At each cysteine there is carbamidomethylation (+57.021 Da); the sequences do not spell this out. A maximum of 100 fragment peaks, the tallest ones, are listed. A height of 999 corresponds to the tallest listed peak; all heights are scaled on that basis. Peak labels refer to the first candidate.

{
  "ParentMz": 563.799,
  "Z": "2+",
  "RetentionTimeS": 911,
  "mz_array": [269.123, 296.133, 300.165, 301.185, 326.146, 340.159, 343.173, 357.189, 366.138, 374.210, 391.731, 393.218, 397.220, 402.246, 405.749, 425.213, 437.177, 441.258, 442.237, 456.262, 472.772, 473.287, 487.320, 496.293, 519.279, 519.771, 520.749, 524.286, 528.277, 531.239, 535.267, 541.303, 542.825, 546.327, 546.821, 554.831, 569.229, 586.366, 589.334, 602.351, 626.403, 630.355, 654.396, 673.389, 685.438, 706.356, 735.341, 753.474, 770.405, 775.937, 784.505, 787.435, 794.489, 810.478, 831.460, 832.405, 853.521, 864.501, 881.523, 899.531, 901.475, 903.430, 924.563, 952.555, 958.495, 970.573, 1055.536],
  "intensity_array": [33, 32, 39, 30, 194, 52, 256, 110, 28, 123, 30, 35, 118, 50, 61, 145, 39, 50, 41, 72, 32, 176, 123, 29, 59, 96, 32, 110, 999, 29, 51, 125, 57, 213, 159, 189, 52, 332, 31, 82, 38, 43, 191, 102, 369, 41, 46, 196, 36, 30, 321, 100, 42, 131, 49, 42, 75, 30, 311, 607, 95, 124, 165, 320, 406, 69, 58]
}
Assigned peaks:
487.320 y5
602.351 y6 +D
673.389 y7 +A
787.435 y8 +N
901.475 y9 +N
958.495 y10 +G
528.277 y11^2+ +P
340.159 b4
770.405 y8-NH3
442.237 y9-H2O^2+
437.177 b5-NH3
735.341 b8-H2O
269.123 int. PGN
569.229 int. PGNNAD
Assignment: APGNNADIGGLK
Probability: 0.99
Could also be: -
Modifications: none
Elemental formula: C47H79N15O17
Monoisotopic mass: 1125.5778 Da
Explained intensity: 26%
Backbone bonds with an ion: 7 of 11
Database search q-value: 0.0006
Taxon: Myxococcus xanthus
Neutral mass: 1125.583 Da
Order taken from the database: I8-K12
Another precursor seems to contribute: ARDVVIVGAAR (2+), giving b3 343.173, y6 586.366, b6 654.396, y7 685.438, y8 784.505, b8 810.478, b9 881.523, y9 899.531, b10 952.555

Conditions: Sample species: Myxococcus xanthus DK 1622. Experimental condition: strain: DK1622 background; material: cells. Protease: trypsin. Acquisition details: instrument Orbitrap Exploris 480, fragmentation HCD.